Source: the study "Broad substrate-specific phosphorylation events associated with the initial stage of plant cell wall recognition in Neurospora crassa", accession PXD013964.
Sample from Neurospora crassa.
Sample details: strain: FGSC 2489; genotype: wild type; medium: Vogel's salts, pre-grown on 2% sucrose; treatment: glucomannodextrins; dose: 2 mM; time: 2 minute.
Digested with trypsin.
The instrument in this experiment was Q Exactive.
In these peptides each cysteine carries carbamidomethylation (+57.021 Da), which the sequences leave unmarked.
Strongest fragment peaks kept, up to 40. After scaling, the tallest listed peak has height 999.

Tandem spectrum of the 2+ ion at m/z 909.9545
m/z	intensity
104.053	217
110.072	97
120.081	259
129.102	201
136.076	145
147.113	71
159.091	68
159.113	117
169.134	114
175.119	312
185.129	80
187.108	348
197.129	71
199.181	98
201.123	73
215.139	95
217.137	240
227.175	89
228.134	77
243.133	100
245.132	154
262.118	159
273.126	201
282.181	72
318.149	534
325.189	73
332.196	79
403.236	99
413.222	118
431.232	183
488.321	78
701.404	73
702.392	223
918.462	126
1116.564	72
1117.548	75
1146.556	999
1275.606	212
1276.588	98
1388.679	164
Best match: SVMILEPMSEASQQIR (99%)
Mods: none
Elemental formula: C76H131N21O26S2
Error: -3.9 ppm
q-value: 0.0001
Organism: Neurospora crassa
Marked peaks: 1146.556 = y10, 318.149 = b3, 187.108 = b2, 175.119 = y1, 217.137 = int(MI-CO), 702.392 = y6, 104.053 = imm M, 1275.606 = b12, 431.232 = b4, 1388.679 = y12, 245.132 = int(MI), 918.462 = y8, 413.222 = b4-H2O, 159.113 = a2, 243.133 = int(LE), 403.236 = a4, 199.181 = int(IL-CO), 215.139 = int(LE-CO), 227.175 = int(IL)